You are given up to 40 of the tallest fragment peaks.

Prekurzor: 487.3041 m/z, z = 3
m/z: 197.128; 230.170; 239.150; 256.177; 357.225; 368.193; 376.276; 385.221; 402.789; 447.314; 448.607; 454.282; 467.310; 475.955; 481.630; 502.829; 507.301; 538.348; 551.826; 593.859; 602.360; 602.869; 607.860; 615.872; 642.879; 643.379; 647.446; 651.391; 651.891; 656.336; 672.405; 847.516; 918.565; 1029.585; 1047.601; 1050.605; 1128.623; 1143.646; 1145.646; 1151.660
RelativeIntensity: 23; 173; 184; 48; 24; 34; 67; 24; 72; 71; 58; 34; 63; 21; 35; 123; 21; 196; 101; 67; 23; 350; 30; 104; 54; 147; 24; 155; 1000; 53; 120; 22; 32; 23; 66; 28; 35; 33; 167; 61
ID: VREAAEK[TMT6plex]AK[TMT6plex]
Estimated confidence: 99%
PTMs: a TMT 6/10/11-plex tag on K7 and a TMT 6/10/11-plex tag on K9 | Elemental formula: C58[13C]8H116N16[15N]2O18 | Monoisotopic mass: 1458.8924 Da | Error: -1.3 ppm | Matched intensity: 44% | Protein: Stress-70 protein, mitochondrial (HSPA9, P38646) | Residues: 308-316 | Neutral mass: 1458.890 Da | Order not shown by the fragments: none
Fragment annotation:
  230.170 tag ion
  239.150 b2-17
  256.177 b2
  357.225 a3
  368.193 b3-17
  376.276 y1
  385.221 b3
  402.789 y3^2
  447.314 y2
  454.282 y8^3
  467.310 y4^2
  481.630 parent-17^3
  502.829 y5^2
  507.301 b7^2
  538.348 y6^2
  593.859 y7-18^2
  602.869 y7^2
  656.336 b6
  672.405 y8-17^2

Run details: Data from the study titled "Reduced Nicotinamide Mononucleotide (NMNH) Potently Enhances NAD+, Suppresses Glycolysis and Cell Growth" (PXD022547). The sample was prepared from Homo sapiens. Conditions of this sample: material: cultured cells. The protein sample was treated with trypsin for digestion. Spectra from Orbitrap Fusion Lumos, fragmentation method HCD.